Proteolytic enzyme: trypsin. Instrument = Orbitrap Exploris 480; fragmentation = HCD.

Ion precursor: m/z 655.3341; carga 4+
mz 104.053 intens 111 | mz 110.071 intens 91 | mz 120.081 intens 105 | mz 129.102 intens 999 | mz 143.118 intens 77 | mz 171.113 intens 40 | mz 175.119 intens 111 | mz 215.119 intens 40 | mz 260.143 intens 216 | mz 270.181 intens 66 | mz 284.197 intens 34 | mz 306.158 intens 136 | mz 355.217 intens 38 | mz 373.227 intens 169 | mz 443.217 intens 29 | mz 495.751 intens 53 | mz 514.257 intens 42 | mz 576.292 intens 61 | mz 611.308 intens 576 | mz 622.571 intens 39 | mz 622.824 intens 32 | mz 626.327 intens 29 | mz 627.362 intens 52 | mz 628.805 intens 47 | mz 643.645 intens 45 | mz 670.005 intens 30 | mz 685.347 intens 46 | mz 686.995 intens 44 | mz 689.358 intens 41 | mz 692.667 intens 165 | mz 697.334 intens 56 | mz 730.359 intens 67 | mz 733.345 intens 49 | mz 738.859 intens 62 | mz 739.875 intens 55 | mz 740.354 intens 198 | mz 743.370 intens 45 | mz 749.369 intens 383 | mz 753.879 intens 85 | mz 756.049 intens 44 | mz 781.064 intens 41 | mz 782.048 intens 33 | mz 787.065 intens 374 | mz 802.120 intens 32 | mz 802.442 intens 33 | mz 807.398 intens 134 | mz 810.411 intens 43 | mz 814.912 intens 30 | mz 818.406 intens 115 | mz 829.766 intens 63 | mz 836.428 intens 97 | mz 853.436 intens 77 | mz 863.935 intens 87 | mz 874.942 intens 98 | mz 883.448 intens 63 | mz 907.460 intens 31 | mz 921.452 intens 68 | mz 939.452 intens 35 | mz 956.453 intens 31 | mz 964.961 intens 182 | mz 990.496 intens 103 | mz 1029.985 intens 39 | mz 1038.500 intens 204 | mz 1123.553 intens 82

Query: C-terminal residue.
Arginine, symbol R.

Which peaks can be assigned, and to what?
m/z 175.12: y1+ +R
m/z 443.22: y3+ +MH
m/z 514.26: y4+ +A
m/z 611.31: y5+ +P
m/z 306.16: y5++
m/z 740.35: y6+ +E
m/z 853.44: y7+ +L
m/z 990.50: y8+ +H
m/z 495.75: y8++
m/z 738.86: y12++
m/z 807.40: y13++ +H
m/z 863.94: y14++ +L
m/z 576.29: y14+++
m/z 921.45: y15++ +D
m/z 964.96: y16++ +S
m/z 643.65: y16+++
m/z 1038.50: y17++ +F
m/z 692.67: y17+++
m/z 730.36: y18+++ +I
m/z 1123.55: y19++ +G
m/z 749.37: y19+++
m/z 787.07: y20+++ +I
m/z 829.77: y21+++ +K
m/z 622.57: y21++++
m/z 260.14: b2+ +MK
m/z 373.23: b3+ +I
m/z 814.91: b14++
m/z 883.45: b15++ +H
m/z 670.01: b17+++ +LE
m/z 956.45: y16-NH3++
m/z 1029.99: y17-NH3++
m/z 355.22: b3-H2O+
m/z 874.94: b15-NH3++
m/z 143.12: int. IG-CO
m/z 171.11: int. IG
m/z 284.20: int. IGI
m/z 104.05: immonium M
m/z 110.07: immonium H
m/z 120.08: immonium F
m/z 622.82: y21++++ isotope

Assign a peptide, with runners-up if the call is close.
MKIGIFSDLHNRTDHLEPAMHR
Chance of being right: 99%